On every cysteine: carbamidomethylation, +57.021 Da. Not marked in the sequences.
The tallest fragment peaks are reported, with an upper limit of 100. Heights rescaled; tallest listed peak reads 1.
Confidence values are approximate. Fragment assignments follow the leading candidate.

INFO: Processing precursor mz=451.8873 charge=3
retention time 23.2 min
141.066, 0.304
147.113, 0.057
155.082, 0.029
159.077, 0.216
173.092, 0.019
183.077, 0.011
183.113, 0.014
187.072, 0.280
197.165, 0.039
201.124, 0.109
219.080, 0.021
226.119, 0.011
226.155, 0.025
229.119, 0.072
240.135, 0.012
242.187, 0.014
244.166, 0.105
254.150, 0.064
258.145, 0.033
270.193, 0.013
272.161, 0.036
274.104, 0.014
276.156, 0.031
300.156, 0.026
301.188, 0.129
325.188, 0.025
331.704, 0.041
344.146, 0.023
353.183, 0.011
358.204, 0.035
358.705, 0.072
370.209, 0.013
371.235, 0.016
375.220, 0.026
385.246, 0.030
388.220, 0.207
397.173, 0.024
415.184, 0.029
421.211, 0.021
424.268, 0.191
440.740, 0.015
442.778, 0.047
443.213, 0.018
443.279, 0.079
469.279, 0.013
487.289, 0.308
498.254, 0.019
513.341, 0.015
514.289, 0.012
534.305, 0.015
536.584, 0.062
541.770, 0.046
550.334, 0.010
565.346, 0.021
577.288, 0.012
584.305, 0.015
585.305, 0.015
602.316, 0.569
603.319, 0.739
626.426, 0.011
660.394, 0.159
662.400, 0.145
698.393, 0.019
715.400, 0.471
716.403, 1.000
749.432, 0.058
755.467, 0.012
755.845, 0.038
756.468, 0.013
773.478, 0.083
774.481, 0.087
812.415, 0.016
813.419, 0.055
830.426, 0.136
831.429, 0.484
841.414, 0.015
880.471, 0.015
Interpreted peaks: 147.113 y1 | 565.346 y4 | 662.400 y5 | 331.704 y5^2 | 749.432 y6 | 375.220 y6^2 | 880.471 y7 | 440.740 y7^2 | 498.254 y8^2 | 541.770 y9^2 | 577.288 y10^2 | 183.077 b2-H2O | 173.092 a2
Possible sequences:
#1 EAASDMSPYVRK	good, 90%
Elemental formula: C57H92N16O20S
Precursor mass error: +0.5 ppm
Explained intensity: 7%
Bond coverage: 8 of 11
Neutral mass: 1352.640 Da
Order taken from the database: E1-A2, Y9-R11

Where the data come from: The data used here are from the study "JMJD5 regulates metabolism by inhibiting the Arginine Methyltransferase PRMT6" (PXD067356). Organisms in this study: Homo sapiens and Mus musculus. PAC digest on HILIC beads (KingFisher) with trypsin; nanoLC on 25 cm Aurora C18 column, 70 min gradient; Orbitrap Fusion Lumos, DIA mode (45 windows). Sample details: genotype: JMJD5 wild type. The sample was digested using trypsin. Run on Orbitrap Fusion Lumos, fragmented with HCD.